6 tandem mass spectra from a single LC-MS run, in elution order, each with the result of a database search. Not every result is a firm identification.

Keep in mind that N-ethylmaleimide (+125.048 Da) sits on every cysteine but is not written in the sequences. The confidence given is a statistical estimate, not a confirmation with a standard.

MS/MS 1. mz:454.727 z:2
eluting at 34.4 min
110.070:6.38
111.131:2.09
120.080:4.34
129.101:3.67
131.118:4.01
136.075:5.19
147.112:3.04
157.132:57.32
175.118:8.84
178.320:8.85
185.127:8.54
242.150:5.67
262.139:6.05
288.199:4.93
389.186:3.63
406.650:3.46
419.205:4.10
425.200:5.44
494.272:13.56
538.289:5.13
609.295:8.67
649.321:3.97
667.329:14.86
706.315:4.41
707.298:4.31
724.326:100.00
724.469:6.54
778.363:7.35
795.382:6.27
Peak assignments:
- 175.118: y1
- 494.272: y4
- 609.295: y5
- 724.326: y6
- 419.205: y7²⁺
- 185.127: b2
- 706.315: y6-H2O
- 707.298: y6-NH3
- 157.132: a2
- 120.080: imm(F)
Possible identities:
1. AIDDTFAR, probability 90%
Molecular formula: C39H61N11O14; Bond coverage: 5 of 7; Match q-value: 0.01; Organism: Rhodotorula toruloides; Precursor neutral mass: 907.439 Da

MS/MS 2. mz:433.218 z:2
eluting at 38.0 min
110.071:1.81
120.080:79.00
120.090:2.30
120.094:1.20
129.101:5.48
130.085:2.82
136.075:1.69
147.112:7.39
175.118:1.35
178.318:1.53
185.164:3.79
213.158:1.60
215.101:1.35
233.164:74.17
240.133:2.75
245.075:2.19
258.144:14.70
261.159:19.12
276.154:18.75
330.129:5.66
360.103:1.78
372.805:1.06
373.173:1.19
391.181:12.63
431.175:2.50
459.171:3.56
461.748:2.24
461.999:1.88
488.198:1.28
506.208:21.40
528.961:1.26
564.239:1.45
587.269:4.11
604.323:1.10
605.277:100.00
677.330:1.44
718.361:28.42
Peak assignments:
- 147.112: y1
- 276.154: y2
- 391.181: y3
- 506.208: y4
- 605.277: y5
- 718.361: y6
- 261.159: b2
- 129.101: y1-H2O
- 130.085: y1-NH3
- 258.144: y2-H2O
- 373.173: y3-H2O
- 488.198: y4-H2O
- 587.269: y5-H2O
- 233.164: a2
- 185.164: internal LV-CO
- 213.158: internal LV
- 215.101: internal VD
- 245.075: internal DE
- 330.129: internal VDD
- 360.103: internal DDE
- 459.171: internal VDDE
- 120.080: imm(F)
Possible identities:
1. FLVDDEK, probability 98%
Molecular formula: C39H60N8O14; Bond coverage: 6 of 6; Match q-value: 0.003; Precursor neutral mass: 864.421 Da

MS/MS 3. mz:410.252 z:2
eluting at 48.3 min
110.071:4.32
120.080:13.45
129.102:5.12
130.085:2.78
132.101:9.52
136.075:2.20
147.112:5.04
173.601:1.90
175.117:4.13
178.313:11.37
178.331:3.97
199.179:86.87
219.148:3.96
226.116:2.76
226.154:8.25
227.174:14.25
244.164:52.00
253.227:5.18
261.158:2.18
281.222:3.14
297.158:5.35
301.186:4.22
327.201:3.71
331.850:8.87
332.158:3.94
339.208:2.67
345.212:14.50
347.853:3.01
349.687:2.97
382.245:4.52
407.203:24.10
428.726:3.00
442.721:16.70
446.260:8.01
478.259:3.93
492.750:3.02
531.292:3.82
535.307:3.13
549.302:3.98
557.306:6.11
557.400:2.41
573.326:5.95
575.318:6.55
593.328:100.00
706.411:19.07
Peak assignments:
- 147.112: y1
- 244.164: y2
- 345.212: y3
- 446.260: y4
- 593.328: y5
- 706.411: y6
- 227.174: b2
- 129.102: y1-H2O
- 130.085: y1-NH3
- 226.154: y2-H2O
- 327.201: y3-H2O
- 575.318: y5-H2O
- 199.179: a2
- 261.158: internal IF
- 120.080: imm(F)
Possible identities:
1. LIFTTPK, probability 98%
Molecular formula: C40H66N8O10; Bond coverage: 6 of 6; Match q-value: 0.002; Organism: Rhodotorula toruloides; Precursor neutral mass: 818.489 Da

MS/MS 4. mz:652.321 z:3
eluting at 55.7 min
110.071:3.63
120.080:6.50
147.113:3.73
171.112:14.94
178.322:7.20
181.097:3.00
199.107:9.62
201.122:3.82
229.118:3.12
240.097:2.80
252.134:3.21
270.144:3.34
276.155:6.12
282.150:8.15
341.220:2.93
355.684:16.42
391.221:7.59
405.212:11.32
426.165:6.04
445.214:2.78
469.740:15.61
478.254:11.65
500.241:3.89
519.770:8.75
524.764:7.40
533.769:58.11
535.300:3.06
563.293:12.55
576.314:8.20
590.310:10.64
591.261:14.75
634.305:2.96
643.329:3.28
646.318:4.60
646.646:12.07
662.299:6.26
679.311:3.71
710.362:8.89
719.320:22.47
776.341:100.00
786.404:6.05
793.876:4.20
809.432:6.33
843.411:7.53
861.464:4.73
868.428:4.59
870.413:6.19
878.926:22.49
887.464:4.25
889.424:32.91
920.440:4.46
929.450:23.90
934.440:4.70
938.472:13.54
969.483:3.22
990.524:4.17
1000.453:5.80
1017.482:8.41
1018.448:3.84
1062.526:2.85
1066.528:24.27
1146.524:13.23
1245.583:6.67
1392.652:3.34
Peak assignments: no ion series assigned
Possible identities: unassigned
Precursor neutral mass: 1953.941 Da

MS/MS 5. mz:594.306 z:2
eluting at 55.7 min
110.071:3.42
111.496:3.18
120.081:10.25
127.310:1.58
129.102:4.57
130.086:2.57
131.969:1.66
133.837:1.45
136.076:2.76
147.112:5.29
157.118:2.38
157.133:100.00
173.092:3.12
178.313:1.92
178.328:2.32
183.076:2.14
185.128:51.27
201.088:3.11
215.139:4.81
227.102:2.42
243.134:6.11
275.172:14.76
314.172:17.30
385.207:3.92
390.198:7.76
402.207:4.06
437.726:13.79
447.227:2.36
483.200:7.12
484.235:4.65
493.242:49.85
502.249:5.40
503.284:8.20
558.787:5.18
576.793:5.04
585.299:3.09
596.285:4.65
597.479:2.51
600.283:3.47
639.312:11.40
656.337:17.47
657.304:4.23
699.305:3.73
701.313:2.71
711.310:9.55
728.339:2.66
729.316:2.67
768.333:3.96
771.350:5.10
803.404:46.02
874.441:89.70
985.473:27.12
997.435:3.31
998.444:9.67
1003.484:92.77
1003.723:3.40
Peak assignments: no ion series assigned
Possible identities: unknown
Precursor neutral mass: 1186.597 Da

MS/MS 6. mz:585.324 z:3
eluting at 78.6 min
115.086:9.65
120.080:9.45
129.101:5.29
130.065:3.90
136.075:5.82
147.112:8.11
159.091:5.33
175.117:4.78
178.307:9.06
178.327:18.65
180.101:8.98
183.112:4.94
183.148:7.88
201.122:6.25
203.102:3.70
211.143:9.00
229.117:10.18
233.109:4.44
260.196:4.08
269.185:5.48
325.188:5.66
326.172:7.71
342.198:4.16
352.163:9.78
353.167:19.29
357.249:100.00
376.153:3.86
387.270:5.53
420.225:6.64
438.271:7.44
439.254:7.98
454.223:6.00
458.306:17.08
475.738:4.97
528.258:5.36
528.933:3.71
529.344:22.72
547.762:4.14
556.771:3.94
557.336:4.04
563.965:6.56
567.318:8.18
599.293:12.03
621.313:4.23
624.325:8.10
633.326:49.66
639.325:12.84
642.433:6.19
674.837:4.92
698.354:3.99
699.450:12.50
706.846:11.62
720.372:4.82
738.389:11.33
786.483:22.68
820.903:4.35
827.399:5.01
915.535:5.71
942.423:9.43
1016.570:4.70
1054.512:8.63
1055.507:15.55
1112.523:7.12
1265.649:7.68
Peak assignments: no ion series assigned
Possible identities: unknown
Precursor neutral mass: 1752.950 Da

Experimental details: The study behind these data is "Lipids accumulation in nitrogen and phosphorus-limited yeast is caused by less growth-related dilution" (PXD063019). The study's record names Yarrowia lipolytica and Rhodotorula toruloides. Experimental condition: strain: IFO0880; material: cells; method: label-free data-dependent acquisition, Orbitrap Fusion Lumos. enzyme=trypsin. Fragmentation technique: HCD.